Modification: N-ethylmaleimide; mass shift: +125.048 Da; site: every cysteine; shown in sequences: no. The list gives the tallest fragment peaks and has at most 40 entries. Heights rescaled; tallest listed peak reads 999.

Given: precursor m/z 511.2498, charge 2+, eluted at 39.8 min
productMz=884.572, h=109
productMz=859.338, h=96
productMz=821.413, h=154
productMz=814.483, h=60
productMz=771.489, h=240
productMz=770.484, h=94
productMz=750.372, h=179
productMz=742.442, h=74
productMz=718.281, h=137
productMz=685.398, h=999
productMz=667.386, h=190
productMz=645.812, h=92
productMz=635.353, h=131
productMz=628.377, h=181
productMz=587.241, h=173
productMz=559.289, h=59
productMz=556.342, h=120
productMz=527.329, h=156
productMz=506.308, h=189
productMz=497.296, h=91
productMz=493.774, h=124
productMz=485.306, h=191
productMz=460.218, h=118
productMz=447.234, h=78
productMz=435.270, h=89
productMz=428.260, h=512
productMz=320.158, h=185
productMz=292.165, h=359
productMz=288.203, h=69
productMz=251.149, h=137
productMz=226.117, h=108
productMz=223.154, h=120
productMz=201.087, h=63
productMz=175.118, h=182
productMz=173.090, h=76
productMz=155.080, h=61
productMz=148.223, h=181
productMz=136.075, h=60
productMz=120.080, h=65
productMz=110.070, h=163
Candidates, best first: {"EAADEAFIR": 0.99}
Chemical formula: C44H68N12O16 | Calculated monoisotopic mass: 1020.4876 Da | Measured neutral mass: 1020.485 Da | Residues the ladder does not order: E1-A2
Fragment matches:
productMz=884.572, h=109, annotation=n/a
productMz=859.338, h=96, annotation=n/a
productMz=821.413, h=154, annotation=y7
productMz=814.483, h=60, annotation=n/a
productMz=771.489, h=240, annotation=n/a
productMz=770.484, h=94, annotation=n/a
productMz=750.372, h=179, annotation=y6
productMz=742.442, h=74, annotation=n/a
productMz=718.281, h=137, annotation=n/a
productMz=685.398, h=999, annotation=n/a
productMz=667.386, h=190, annotation=n/a
productMz=645.812, h=92, annotation=n/a
productMz=635.353, h=131, annotation=y5
productMz=628.377, h=181, annotation=n/a
productMz=587.241, h=173, annotation=n/a
productMz=559.289, h=59, annotation=n/a
productMz=556.342, h=120, annotation=n/a
productMz=527.329, h=156, annotation=n/a
productMz=506.308, h=189, annotation=y4
productMz=497.296, h=91, annotation=n/a
productMz=493.774, h=124, annotation=n/a
productMz=485.306, h=191, annotation=n/a
productMz=460.218, h=118, annotation=n/a
productMz=447.234, h=78, annotation=n/a
productMz=435.270, h=89, annotation=y3
productMz=428.260, h=512, annotation=n/a
productMz=320.158, h=185, annotation=n/a
productMz=292.165, h=359, annotation=n/a
productMz=288.203, h=69, annotation=y2
productMz=251.149, h=137, annotation=n/a
productMz=226.117, h=108, annotation=n/a
productMz=223.154, h=120, annotation=n/a
productMz=201.087, h=63, annotation=b2
productMz=175.118, h=182, annotation=y1
productMz=173.090, h=76, annotation=a2
productMz=155.080, h=61, annotation=n/a
productMz=148.223, h=181, annotation=n/a
productMz=136.075, h=60, annotation=n/a
productMz=120.080, h=65, annotation=F immonium
productMz=110.070, h=163, annotation=n/a
Apparently also in the isolation window: REDEGMASVAPQIK [z=3] - 485.306: y4; 556.342: y5; 587.241: b5; 718.281: b6; 742.442: y7

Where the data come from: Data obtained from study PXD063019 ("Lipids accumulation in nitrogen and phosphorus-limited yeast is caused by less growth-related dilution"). Species in the dataset: Yarrowia lipolytica and Rhodotorula toruloides. The enzyme used for digestion was trypsin. Precursors were fragmented using HCD.